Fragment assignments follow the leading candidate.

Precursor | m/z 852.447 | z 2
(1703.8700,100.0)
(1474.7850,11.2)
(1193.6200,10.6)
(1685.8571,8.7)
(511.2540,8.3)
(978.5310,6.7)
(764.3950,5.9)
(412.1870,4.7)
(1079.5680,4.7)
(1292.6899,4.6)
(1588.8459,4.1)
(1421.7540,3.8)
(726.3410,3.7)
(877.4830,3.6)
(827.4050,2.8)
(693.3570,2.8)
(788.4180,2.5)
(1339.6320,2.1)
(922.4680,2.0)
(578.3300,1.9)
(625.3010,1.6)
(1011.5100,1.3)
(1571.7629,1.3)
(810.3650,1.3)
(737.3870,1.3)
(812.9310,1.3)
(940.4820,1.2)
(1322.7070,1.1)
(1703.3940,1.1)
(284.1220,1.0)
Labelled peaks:
* 1703.8700 = prec
* 1193.6200 = y11
* 511.2540 = b5
* 978.5310 = y9
* 764.3950 = y7
* 412.1870 = b4
* 1079.5680 = y10
* 1292.6899 = y12
* 1588.8459 = y15
* 726.3410 = b7
* 877.4830 = y8
* 827.4050 = b8
* 693.3570 = y6
* 1339.6320 = b13
* 922.4680 = b9-H2O
* 578.3300 = y5
* 625.3010 = b6
* 1011.5100 = b10
* 810.3650 = b8-NH3
* 737.3870 = y14-H2O^2
* 940.4820 = b9
* 284.1220 = b3
Ranking:
#1 DPAQVNTTLADNVFAK: 0.90
Calculated mass: 1702.8526 Da; Explained intensity: 85%; Cleavages seen: 11 of 15

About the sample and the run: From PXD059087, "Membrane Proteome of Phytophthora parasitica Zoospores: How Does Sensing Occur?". The sample analysed here came from Phytophthora nicotianae. Recorded for this sample: material: zoospore flagella membrane fraction; time: zoospore stage; medium: V8 liquid medium, then 2% water agar for 7 days, zoospores released in water; extract: membrane-enriched (Mem-PER), SDS-PAGE gel band in-gel tryptic digest. Enzyme used for proteolysis: trypsin. The spectra were recorded on timsTOF Pro.